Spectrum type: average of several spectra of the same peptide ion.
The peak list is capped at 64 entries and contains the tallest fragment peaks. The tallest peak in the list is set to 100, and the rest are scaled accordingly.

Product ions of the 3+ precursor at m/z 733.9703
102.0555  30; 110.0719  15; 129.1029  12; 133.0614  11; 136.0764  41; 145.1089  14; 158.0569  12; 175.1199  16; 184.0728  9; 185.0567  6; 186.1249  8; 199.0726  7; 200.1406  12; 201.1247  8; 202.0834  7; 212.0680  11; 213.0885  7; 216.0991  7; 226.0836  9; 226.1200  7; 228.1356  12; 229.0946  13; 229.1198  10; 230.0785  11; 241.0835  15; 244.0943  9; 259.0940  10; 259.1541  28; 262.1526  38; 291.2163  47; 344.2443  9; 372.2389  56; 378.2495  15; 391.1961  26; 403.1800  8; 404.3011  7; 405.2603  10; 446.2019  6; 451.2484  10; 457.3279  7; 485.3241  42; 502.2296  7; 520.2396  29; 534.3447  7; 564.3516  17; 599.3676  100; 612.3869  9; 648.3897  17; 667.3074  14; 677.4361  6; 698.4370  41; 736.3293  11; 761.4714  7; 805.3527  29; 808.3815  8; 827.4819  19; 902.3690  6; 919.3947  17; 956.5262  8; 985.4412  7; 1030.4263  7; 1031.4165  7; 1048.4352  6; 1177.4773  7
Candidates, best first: {"[iTRAQ4plex]-NIINVEEENS[Phospho]S[Phospho]FEESR": "almost certain"}
PTMs: an iTRAQ 4-plex tag on the N-terminus, phosphorylation on S10 and phosphorylation on S11; Elemental formula: C82[13C]3H136N23[15N]O40P2; Theoretical neutral mass: 2198.8892 Da; Share of listed intensity explained: 58%; Cleavages seen: 12 of 15
Interpreted peaks: 175.1199 [y1], 262.1526 [y2], 391.1961 [y3], 520.2396 [y4], 667.3074 [y5], 259.1541 [b1], 372.2389 [b2], 485.3241 [b3], 599.3676 [b4], 698.4370 [b5], 827.4819 [b6], 956.5262 [b7], 502.2296 [y4-18], 736.3293 [y6-98], 344.2443 [a2], 457.3279 [a3], 200.1406 [int IN-28], 201.1247 [int VE-28], 216.0991 [int EN-28], 226.0836 [int EN-18], 228.1356 [int IN], 229.1198 [int VE], 241.0835 [int EE-18], 244.0943 [int EN], 259.0940 [int EE], 102.0555 [E immonium], 145.1089 [tag ion]

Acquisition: The biological material was derived from Plasmodium falciparum. Fragmentation was done with HCD.